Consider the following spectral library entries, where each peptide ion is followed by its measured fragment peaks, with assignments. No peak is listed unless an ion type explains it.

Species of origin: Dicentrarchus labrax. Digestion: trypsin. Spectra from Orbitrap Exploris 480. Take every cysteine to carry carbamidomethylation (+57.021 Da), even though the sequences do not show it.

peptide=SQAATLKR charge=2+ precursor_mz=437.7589
175.119 20 y1
188.103 4 a2
198.087 3 b2-H2O
199.071 7 b2-NH3
216.098 57 b2
226.119 1 internal AAT-H2O
244.130 2 internal AAT
259.176 1 y4^2
270.109 3 b3-NH3
286.188 2 y2-NH3
287.135 15 b3
294.695 3 y5^2
303.213 4 y2
321.209 1 y6-H2O^2
330.215 6 y6^2
358.171 2 b4
385.238 8 y7-H2O^2
385.732 15 y7-NH3^2
394.245 2 y7^2
416.298 6 y3
428.754 1 p-H2O^2
429.248 3 p-NH3^2
517.346 21 y4
570.372 1 y5-H2O
571.358 2 y5-NH3
588.383 37 y5
641.410 3 y6-H2O
642.399 4 y6-NH3
659.420 100 y6
770.453 8 y7-NH3
How sure: very high

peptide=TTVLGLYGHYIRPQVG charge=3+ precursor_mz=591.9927
136.076 100 immonium Y
143.118 14 internal LG-CO
157.097 24 y2-H2O
171.113 9 internal LG
173.128 27 internal TV-CO
175.106 63 y2
185.092 58 b2-H2O
185.165 22 internal VL-CO
201.124 17 internal TV
203.103 56 b2
213.161 13 internal VL
226.119 15 internal PQ
270.181 17 internal VLG
284.161 55 b3-H2O
302.171 12 b3
400.221 12 y4
485.271 26 y8^2
513.776 20 y9^2
556.321 27 y5
595.309 28 y10^2
651.850 13 y11^2
669.408 32 y6
680.363 62 y12^2
736.905 60 y13^2
737.405 61 y13^2 iso1
786.440 35 y14^2
832.467 67 y7
969.520 24 y8
1026.547 54 y9
1189.610 33 y10
1359.712 12 y12
How sure: very high

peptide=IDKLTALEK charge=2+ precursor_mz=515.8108
129.102 100 y1-H2O
130.086 27 y1-NH3
147.113 41 y1
201.123 17 a2
229.118 12 b2
258.143 12 y2-H2O
276.155 11 y2
357.213 5 b3
389.239 7 y3
393.242 8 y7-NH3^2
401.757 21 y7^2
459.268 21 y8^2
470.299 7 b4
561.323 36 y5
674.409 40 y6
802.507 22 y7
917.530 29 y8
How sure: very high